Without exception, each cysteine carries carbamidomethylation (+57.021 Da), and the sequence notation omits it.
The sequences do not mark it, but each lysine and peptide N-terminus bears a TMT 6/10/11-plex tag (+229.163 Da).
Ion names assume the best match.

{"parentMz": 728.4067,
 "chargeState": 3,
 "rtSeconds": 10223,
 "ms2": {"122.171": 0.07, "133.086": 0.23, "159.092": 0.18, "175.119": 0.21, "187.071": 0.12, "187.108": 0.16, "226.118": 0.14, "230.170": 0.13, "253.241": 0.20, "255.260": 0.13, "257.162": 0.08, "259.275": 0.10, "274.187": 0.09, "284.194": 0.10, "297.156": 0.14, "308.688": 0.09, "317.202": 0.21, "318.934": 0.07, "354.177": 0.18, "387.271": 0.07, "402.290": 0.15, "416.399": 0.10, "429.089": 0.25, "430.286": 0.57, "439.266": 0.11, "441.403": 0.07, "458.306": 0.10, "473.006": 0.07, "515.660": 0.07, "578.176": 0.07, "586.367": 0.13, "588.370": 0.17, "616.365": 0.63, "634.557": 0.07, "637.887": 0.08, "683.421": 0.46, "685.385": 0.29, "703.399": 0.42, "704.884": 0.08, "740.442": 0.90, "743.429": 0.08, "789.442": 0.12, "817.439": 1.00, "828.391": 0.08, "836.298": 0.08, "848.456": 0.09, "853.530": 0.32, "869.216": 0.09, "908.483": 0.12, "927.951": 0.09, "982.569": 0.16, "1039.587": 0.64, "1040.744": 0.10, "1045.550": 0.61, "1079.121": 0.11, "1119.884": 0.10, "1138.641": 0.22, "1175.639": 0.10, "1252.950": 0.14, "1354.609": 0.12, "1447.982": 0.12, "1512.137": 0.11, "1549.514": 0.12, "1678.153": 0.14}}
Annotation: 817.439: b5 | 740.442: y7 | 1039.587: y10 | 616.365: b3 | 1045.550: b7 | 430.286: b2 | 683.421: y6 | 703.399: b4 | 853.530: y8 | 685.385: b4-H2O | 175.119: y1 | 317.202: b1 | 354.177: internal GPQA | 159.092: W immonium | 588.370: a3 | 982.569: y9 | 402.290: a2 | 297.156: internal PQA | 226.118: internal PQ | 586.367: y5 | 230.170: whole tag | 187.071: internal GE | 789.442: a5 | 458.306: y4 | 284.194: internal ALV | 274.187: y2 | 257.162: y2-NH3 | 387.271: y3
Assignment: SLWSNIDVGEIGPQALVR
Chance of being right: 0.99
Next best: none
PTMs: only the fixed ones
Molecular formula: C95[13C]4H160N25[15N]O29
Theoretical neutral mass: 2182.1949 Da
Intensity explained: 67%
Cleavages seen: 16 of 17
Source protein: Hemoglobin subunit epsilon 1 (A0A3Q2D152)
Location: 14-31
Organism: Cyprinodon variegatus
Termini: one end was not made by the enzyme
Residues whose order the peaks leave open: I6-D7

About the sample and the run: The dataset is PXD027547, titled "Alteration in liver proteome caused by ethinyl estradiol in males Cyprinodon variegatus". The sample originates from Cyprinodon variegatus. The sample was digested using trypsin. For these measurements the instrument was LTQ Orbitrap Elite.